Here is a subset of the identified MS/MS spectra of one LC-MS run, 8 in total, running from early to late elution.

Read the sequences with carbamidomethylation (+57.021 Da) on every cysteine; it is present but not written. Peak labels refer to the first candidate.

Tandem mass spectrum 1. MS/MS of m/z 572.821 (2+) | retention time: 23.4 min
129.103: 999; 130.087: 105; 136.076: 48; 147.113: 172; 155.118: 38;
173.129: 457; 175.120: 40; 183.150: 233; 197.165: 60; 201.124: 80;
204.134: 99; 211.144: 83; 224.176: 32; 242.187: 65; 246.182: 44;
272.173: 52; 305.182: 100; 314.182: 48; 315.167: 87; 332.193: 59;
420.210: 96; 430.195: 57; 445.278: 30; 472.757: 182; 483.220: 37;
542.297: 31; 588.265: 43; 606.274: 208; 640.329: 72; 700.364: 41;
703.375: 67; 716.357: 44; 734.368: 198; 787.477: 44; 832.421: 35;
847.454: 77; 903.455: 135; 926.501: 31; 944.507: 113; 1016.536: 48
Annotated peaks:
| m/z | ion |
|---|---|
| 129.10 | y1-H2O |
| 130.09 | y1-NH3 |
| 147.11 | y1 |
| 204.13 | y2 |
| 224.18 | b2-H2O |
| 242.19 | b2 |
| 314.18 | y3-H2O |
| 315.17 | y3-NH3 |
| 332.19 | y3 |
| 445.28 | y4 |
| 542.30 | y5-NH3 |
| 700.36 | b7 |
| 703.38 | y7 |
| 832.42 | y8 |
| 903.46 | y9 |
| 1016.54 | y10 |
ID: KLAEGSNLQGK
How sure: confident, 99%
Close rivals: nothing close

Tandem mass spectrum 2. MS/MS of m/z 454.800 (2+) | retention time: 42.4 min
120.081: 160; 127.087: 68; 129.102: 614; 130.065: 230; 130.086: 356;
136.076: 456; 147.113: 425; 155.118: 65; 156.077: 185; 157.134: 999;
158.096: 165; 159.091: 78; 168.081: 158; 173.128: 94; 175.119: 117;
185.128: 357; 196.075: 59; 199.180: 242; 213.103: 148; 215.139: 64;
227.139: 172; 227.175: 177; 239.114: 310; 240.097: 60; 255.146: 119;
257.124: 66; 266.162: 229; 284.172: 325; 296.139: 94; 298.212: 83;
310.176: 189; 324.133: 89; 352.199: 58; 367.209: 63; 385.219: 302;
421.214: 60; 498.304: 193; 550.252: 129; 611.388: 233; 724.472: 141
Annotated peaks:
| m/z | ion |
|---|---|
| 129.10 | y1-H2O |
| 130.09 | y1-NH3 |
| 147.11 | y1 |
| 157.13 | a2 |
| 185.13 | b2 |
| 199.18 | internal-II-CO |
| 215.14 | internal-IT |
| 227.18 | internal-II |
| 239.11 | internal-TH |
| 266.16 | y2-H2O |
| 284.17 | y2 |
| 298.21 | b3 |
| 352.20 | internal-ITH |
| 367.21 | y3-H2O |
| 385.22 | y3 |
| 498.30 | y4 |
| 611.39 | y5 |
| 724.47 | y6 |
ID: AIILITHK
How sure: confident, 99%
Close rivals: nothing close

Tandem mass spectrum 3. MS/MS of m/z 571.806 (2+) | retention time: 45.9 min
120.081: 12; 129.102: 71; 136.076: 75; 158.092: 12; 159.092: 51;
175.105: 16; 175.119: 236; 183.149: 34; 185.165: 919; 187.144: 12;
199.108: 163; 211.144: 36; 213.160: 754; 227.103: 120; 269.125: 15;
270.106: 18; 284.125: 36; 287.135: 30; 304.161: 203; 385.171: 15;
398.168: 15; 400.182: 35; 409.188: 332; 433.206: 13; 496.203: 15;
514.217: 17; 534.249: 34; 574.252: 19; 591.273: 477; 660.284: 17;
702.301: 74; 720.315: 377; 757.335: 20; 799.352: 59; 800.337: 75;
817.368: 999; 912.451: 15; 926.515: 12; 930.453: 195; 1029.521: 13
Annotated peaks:
| m/z | ion |
|---|---|
| 158.09 | y1-NH3 |
| 175.12 | y1 |
| 183.15 | internal-LP-CO |
| 185.17 | a2 |
| 199.11 | internal-PE-CO |
| 211.14 | internal-LP |
| 213.16 | b2 |
| 227.10 | internal-PE |
| 284.13 | internal-PEG |
| 287.14 | y2-NH3 |
| 304.16 | y2 |
| 385.17 | internal-PEGT |
| 400.18 | y7-H2O++ |
| 409.19 | y7++ |
| 433.21 | y3 |
| 514.22 | internal-PEGTE |
| 534.25 | y4 |
| 574.25 | y5-NH3 |
| 591.27 | y5 |
| 702.30 | y6-H2O |
| 720.32 | y6 |
| 799.35 | y7-H2O |
| 800.34 | y7-NH3 |
| 817.37 | y7 |
| 930.45 | y8 |
| 1029.52 | y9 |
ID: LVLPEGTEER
How sure: confident, 99%
Close rivals: nothing close

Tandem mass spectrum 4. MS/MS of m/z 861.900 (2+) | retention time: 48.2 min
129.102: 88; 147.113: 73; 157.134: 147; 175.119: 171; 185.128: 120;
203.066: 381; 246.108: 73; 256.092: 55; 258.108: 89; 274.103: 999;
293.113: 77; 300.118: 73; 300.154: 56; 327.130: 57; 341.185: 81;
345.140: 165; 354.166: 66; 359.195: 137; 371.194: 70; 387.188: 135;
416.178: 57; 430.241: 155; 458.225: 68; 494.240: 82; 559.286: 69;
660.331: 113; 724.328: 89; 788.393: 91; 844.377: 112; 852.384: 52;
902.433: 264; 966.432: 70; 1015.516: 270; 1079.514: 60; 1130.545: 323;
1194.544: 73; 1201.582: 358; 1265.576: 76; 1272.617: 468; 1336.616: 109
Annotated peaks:
| m/z | ion |
|---|---|
| 157.13 | internal-AI-CO |
| 175.12 | y1 |
| 185.13 | internal-AI |
| 203.07 | b2 |
| 246.11 | a3 |
| 256.09 | b3-H2O |
| 258.11 | internal-AAD |
| 274.10 | b3 |
| 300.15 | internal-DAI |
| 359.20 | a4 |
| 371.19 | internal-DAIA |
| 387.19 | b4 |
| 430.24 | y4-CH4SO |
| 458.23 | b5 |
| 494.24 | y4 |
| 559.29 | y5-CH4SO |
| 660.33 | y6-CH4SO |
| 724.33 | y6 |
| 788.39 | y7-CH4SO |
| 852.38 | y7 |
| 902.43 | y8-CH4SO |
| 966.43 | y8 |
| 1015.52 | y9-CH4SO |
| 1079.51 | y9 |
| 1130.55 | y10-CH4SO |
| 1194.54 | y10 |
| 1201.58 | y11-CH4SO |
| 1265.58 | y11 |
| 1272.62 | y12-CH4SO |
| 1336.62 | y12 |
ID: SDAIAADLNQTEATM[Oxidation]R
How sure: confident, 99%
Close rivals: nothing close

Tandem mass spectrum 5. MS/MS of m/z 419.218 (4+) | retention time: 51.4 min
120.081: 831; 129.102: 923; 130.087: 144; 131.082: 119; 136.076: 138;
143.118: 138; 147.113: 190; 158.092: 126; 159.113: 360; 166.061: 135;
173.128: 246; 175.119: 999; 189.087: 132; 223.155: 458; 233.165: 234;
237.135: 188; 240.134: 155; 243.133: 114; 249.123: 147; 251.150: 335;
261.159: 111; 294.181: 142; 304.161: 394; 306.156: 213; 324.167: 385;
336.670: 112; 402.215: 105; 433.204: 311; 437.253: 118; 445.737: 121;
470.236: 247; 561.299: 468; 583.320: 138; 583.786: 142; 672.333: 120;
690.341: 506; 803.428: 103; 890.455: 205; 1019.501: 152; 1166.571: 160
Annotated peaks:
| m/z | ion |
|---|---|
| 120.08 | immonium F |
| 131.08 | a2 |
| 158.09 | y1-NH3 |
| 175.12 | y1 |
| 223.16 | internal-HI-CO |
| 233.17 | internal-IF-CO |
| 237.14 | internal-VH |
| 240.13 | b3-H2O |
| 243.13 | internal-IE |
| 251.15 | internal-HI |
| 261.16 | internal-IF |
| 304.16 | y2 |
| 306.16 | internal-SVH-H2O |
| 324.17 | internal-SVH |
| 336.67 | y5-H2O++ |
| 402.22 | y6++ |
| 433.20 | y3 |
| 437.25 | internal-SVHI |
| 445.74 | y7++ |
| 561.30 | y4 |
| 583.79 | y9++ |
| 672.33 | y5-H2O |
| 690.34 | y5 |
| 803.43 | y6 |
| 890.46 | y7 |
| 1019.50 | y8 |
| 1166.57 | y9 |
ID: ASVHIFESIEKEER
How sure: confident, 99%
Close rivals: nothing close

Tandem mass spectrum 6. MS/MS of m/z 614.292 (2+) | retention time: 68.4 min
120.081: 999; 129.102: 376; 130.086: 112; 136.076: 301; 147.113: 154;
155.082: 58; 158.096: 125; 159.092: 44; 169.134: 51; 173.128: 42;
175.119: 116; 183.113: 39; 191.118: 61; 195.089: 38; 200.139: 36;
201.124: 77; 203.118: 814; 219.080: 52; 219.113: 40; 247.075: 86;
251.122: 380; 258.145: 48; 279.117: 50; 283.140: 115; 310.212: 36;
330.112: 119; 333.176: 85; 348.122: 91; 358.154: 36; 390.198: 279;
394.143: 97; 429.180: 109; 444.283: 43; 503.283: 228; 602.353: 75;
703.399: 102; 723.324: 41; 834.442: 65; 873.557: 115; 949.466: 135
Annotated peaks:
| m/z | ion |
|---|---|
| 120.08 | immonium F |
| 129.10 | y1-H2O |
| 130.09 | y1-NH3 |
| 147.11 | y1 |
| 173.13 | internal-TV-CO |
| 183.11 | internal-TV-H2O |
| 201.12 | internal-TV |
| 219.08 | internal-MD-CO |
| 247.08 | internal-MD |
| 251.12 | a2 |
| 258.15 | y2-H2O |
| 279.12 | b2 |
| 330.11 | internal-DMT-H2O |
| 333.18 | y3 |
| 348.12 | internal-DMT |
| 390.20 | y4 |
| 394.14 | b3 |
| 503.28 | y5 |
| 602.35 | y6 |
| 703.40 | y7 |
| 834.44 | y8 |
| 949.47 | y9 |
ID: FMDMTVLGGEK
How sure: confident, 99%
Close rivals: nothing close

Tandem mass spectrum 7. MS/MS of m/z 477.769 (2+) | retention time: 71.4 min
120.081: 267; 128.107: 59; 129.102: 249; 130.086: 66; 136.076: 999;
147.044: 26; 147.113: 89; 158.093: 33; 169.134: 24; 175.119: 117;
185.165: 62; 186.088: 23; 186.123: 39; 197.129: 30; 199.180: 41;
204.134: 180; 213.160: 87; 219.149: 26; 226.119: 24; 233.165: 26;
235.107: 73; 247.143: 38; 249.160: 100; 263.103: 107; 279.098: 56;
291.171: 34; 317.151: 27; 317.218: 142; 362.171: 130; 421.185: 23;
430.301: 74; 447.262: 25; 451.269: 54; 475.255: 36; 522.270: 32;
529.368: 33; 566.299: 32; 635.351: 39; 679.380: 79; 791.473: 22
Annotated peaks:
| m/z | ion |
|---|---|
| 120.08 | immonium F |
| 129.10 | y1-H2O |
| 130.09 | y1-NH3 |
| 136.08 | immonium Y |
| 147.11 | y1 |
| 185.17 | internal-VL-CO |
| 186.12 | y2-H2O |
| 204.13 | y2 |
| 213.16 | internal-VL |
| 219.15 | internal-FV-CO |
| 235.11 | internal-DF-CO |
| 247.14 | internal-FV |
| 263.10 | internal-DF |
| 279.10 | b2 |
| 317.22 | y3 |
| 362.17 | internal-DFV |
| 430.30 | y4 |
| 475.26 | internal-DFVL |
| 529.37 | y5 |
| 791.47 | y7 |
ID: YDFVLLGK
How sure: confident, 99%
Close rivals: nothing close

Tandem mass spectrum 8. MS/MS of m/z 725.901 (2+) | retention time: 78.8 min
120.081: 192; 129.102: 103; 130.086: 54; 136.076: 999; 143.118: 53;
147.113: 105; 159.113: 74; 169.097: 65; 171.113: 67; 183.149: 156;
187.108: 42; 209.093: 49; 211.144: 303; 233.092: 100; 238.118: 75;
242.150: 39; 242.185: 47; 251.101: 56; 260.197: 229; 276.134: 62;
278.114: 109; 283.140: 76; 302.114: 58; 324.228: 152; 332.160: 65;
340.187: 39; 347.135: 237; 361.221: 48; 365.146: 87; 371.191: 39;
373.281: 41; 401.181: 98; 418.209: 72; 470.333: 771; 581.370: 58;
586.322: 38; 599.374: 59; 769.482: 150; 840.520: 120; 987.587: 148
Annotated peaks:
| m/z | ion |
|---|---|
| 120.08 | immonium F |
| 129.10 | y1-H2O |
| 130.09 | y1-NH3 |
| 136.08 | immonium Y |
| 143.12 | internal-GL-CO |
| 147.11 | y1 |
| 159.11 | internal-SV-CO |
| 169.10 | internal-SV-H2O |
| 171.11 | internal-GL |
| 183.15 | internal-PL-CO |
| 187.11 | internal-SV |
| 211.14 | internal-PL |
| 233.09 | internal-YS-H2O |
| 242.15 | internal-AGL |
| 242.19 | y2-H2O |
| 251.10 | internal-YS |
| 260.20 | y2 |
| 276.13 | internal-FAG |
| 278.11 | b3 |
| 324.23 | internal-PLL |
| 340.19 | internal-LEP |
| 347.14 | b4-H2O |
| 365.15 | b4 |
| 371.19 | internal-AGLE |
| 373.28 | y3 |
| 470.33 | y4 |
| 581.37 | y5-H2O |
| 599.37 | y5 |
| 769.48 | y7 |
| 840.52 | y8 |
| 987.59 | y9 |
ID: GGYSVFAGLEPLLK
How sure: confident, 99%
Close rivals: nothing close

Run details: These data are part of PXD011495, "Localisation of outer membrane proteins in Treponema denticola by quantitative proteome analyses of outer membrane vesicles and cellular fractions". Taxon: Treponema denticola ATCC 35405. Conditions of this sample: strain: ATCC 35405. The enzyme used for digestion was trypsin. Spectra were acquired on Q Exactive.